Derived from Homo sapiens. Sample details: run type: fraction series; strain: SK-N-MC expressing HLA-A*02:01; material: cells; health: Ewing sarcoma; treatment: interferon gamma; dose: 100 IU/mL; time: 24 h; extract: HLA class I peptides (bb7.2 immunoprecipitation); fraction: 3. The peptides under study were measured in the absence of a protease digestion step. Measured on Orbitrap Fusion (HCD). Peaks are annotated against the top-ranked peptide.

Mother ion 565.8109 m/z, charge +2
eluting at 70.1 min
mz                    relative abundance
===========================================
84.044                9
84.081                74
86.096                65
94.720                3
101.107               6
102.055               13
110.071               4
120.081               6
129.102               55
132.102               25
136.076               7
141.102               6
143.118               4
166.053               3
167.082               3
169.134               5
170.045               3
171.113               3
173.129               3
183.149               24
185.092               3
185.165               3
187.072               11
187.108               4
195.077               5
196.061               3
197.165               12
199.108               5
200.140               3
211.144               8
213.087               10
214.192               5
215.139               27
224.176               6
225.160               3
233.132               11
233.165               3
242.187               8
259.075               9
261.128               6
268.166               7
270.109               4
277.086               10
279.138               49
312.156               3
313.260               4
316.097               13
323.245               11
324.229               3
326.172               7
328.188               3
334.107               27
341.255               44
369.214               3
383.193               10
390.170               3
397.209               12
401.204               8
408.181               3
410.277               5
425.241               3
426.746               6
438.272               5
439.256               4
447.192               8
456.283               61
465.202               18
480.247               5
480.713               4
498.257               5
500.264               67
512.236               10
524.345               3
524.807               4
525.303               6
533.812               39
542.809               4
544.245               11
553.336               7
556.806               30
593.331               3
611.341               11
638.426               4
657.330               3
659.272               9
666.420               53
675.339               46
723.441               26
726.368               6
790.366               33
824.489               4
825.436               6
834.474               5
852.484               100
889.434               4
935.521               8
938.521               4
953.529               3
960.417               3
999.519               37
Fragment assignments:
| m/z | ion |
|---|---|
| 132.102 | y1 |
| 279.138 | y2 |
| 408.181 | y3 |
| 465.202 | y4 |
| 675.339 | y6 |
| 790.366 | y7 |
| 889.434 | y8 |
| 242.187 | b2 |
| 341.255 | b3 |
| 456.283 | b4 |
| 553.336 | b5 |
| 666.420 | b6 |
| 723.441 | b7 |
| 852.484 | b8 |
| 426.746 | b8^2 |
| 999.519 | b9 |
| 500.264 | b9^2 |
| 215.139 | y2-CH4SO |
| 261.128 | y2-H2O |
| 390.170 | y3-H2O |
| 401.204 | y4-CH4SO |
| 447.192 | y4-H2O |
| 611.341 | y6-CH4SO |
| 657.330 | y6-H2O |
| 726.368 | y7-CH4SO |
| 825.436 | y8-CH4SO |
| 938.521 | y9-CH4SO |
| 224.176 | b2-H2O |
| 225.160 | b2-NH3 |
| 323.245 | b3-H2O |
| 324.229 | b3-NH3 |
| 438.272 | b4-H2O |
| 439.256 | b4-NH3 |
| 268.166 | b5-H2O^2 |
| 834.474 | b8-H2O |
| 935.521 | b9-CH4SO |
| 101.107 | a1 |
| 214.192 | a2 |
| 313.260 | a3 |
| 638.426 | a6 |
| 824.489 | a8 |
| 533.812 | precursor-CH4SO^2 |
| 556.806 | precursor-H2O^2 |
| 143.118 | int. LG-CO |
| 171.113 | int. LG |
| 183.149 | int. PL-CO |
| 185.092 | int. DP-CO |
| 187.072 | int. GE |
| 211.144 | int. PL |
| 213.087 | int. DP |
| 259.075 | int. EM[+15.9949]-H2O |
| 277.086 | int. EM[+15.9949] |
| 312.156 | int. VDP |
| 316.097 | int. GEM[+15.9949]-H2O |
| 326.172 | int. DPL |
| 328.188 | int. LVD |
| 334.107 | int. GEM[+15.9949] |
| 383.193 | int. DPLG |
| 397.209 | int. PLGE |
| 425.241 | int. LVDP |
| 544.245 | int. PLGEM[+15.9949] |
| 84.044 | immonium E-H2O |
| 84.081 | immonium K-NH3 |
| 86.096 | immonium L/I |
| 102.055 | immonium E |
ID: KLVDPLGEM[+15.9949]L
Confidence: very strong
Molecular formula: C50H87N11O16S; Theoretical neutral mass: 1129.6053 Da; Intensity explained: 84%; Observed mass: 1129.607 Da; Order not fixed by the main ion series: K1-L2